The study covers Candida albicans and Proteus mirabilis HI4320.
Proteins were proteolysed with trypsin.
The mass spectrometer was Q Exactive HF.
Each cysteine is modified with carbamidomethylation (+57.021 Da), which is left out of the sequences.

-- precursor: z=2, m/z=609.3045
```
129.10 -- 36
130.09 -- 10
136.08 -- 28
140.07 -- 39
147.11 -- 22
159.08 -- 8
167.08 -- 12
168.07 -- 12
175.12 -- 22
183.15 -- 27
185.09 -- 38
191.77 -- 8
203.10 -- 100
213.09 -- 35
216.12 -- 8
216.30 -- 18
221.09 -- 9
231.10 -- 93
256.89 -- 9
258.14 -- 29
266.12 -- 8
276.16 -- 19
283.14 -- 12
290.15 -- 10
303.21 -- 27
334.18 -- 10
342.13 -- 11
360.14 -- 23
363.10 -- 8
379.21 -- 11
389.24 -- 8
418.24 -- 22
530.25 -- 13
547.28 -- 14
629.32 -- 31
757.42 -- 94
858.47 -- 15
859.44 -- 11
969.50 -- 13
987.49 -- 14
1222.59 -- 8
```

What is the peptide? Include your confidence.
TEETPIEDRK
Reliability: firm
Alternatives: n/a

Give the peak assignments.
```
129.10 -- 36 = y1-18
130.09 -- 10 = y1-17
136.08 -- 28 = none
140.07 -- 39 = none
147.11 -- 22 = y1
159.08 -- 8 = none
167.08 -- 12 = none
168.07 -- 12 = none
175.12 -- 22 = none
183.15 -- 27 = none
185.09 -- 38 = none
191.77 -- 8 = none
203.10 -- 100 = a2
213.09 -- 35 = b2-18
216.12 -- 8 = none
216.30 -- 18 = none
221.09 -- 9 = none
231.10 -- 93 = b2
256.89 -- 9 = none
258.14 -- 29 = none
266.12 -- 8 = none
276.16 -- 19 = none
283.14 -- 12 = none
290.15 -- 10 = none
303.21 -- 27 = y2
334.18 -- 10 = none
342.13 -- 11 = b3-18
360.14 -- 23 = b3
363.10 -- 8 = none
379.21 -- 11 = y6^2
389.24 -- 8 = none
418.24 -- 22 = y3
530.25 -- 13 = y4-17
547.28 -- 14 = y4
629.32 -- 31 = none
757.42 -- 94 = y6
858.47 -- 15 = y7
859.44 -- 11 = none
969.50 -- 13 = y8-18
987.49 -- 14 = y8
1222.59 -- 8 = none
```

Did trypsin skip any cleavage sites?
The missed-cleavage count is 1, with no cut after R9.

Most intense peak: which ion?
m/z 203.10 is identified as a2, representing the first 2 residues (TE), charge 1+, minus CO.

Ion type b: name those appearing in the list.
b2 and b3.